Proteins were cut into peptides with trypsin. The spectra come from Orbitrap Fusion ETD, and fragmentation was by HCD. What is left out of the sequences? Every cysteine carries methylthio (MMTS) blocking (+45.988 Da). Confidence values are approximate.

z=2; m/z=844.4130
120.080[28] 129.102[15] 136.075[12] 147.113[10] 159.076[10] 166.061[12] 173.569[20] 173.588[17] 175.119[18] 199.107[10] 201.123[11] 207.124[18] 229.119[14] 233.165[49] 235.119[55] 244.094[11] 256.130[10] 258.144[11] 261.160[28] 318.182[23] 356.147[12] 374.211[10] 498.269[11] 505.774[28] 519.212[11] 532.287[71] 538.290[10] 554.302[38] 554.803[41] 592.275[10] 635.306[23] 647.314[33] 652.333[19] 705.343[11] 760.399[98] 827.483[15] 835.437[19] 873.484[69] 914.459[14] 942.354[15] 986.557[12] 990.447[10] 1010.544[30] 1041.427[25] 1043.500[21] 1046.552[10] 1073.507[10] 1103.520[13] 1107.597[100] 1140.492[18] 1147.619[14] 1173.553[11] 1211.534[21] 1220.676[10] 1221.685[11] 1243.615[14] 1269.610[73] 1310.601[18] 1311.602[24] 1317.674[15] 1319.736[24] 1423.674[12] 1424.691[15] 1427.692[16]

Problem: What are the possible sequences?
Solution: LFGTPEEYVNYVEK - very strong, 99%

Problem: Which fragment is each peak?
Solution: 1269.610 y10 | 233.165 a2 | 261.160 b2 | 120.080 F immonium | 635.306 y10^2 | 318.182 b3 | 1043.500 y8 | 652.333 y5 | 1427.692 y12 | 129.102 y1-18 | 914.459 y7 | 136.075 Y immonium | 356.147 int. PEE | 705.343 y12-18^2 | 258.144 y2-18 | 519.212 int. PEEY | 498.269 b5-18 | 256.130 int. GTP | 147.113 y1 | 538.290 y4

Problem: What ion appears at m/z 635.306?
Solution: m/z 635.306: y10^2, the last 10 residues (PEEYVNYVEK), charge 2+.

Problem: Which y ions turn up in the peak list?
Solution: y1, y4, y5, y7, y8, y10 and y12.